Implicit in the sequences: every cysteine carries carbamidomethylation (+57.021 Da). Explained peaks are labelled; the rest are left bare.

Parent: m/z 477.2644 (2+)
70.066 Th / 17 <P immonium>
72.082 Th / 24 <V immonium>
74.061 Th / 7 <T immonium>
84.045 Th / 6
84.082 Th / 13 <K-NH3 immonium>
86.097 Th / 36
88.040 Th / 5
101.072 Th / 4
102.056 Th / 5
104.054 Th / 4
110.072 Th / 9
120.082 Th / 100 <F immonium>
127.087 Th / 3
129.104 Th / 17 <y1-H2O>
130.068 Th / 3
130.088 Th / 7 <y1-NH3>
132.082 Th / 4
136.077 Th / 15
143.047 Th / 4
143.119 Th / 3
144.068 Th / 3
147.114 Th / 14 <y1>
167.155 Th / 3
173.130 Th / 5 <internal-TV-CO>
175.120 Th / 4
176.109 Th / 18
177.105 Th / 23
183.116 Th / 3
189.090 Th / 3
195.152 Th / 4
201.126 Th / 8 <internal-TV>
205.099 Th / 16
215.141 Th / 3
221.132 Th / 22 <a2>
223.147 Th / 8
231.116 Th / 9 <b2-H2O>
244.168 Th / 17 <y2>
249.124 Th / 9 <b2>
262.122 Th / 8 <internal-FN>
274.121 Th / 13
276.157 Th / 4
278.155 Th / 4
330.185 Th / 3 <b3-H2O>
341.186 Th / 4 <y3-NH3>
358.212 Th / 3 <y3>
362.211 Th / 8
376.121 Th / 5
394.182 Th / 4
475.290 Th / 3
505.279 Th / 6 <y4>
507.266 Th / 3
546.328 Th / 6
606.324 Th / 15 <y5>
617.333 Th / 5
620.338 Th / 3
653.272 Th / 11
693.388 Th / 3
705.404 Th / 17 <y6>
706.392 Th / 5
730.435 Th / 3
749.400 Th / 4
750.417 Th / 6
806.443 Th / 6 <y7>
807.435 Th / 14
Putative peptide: FTVTFNPK - high
PTMs: none | Calculated monoisotopic mass: 952.5018 Da | Error: +13.0 ppm | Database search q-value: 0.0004 | Organism: Homo sapiens | Precursor neutral mass: 952.514 Da | Order taken from the database: none

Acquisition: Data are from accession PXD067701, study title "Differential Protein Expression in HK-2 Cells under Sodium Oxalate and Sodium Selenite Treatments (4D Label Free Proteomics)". The biological source of the sample is Homo sapiens. The sample: strain: HK-2; material: cells. Enzymatic digestion was performed using trypsin. Mass spectrometer: Q Exactive. Fragmentation method: HCD.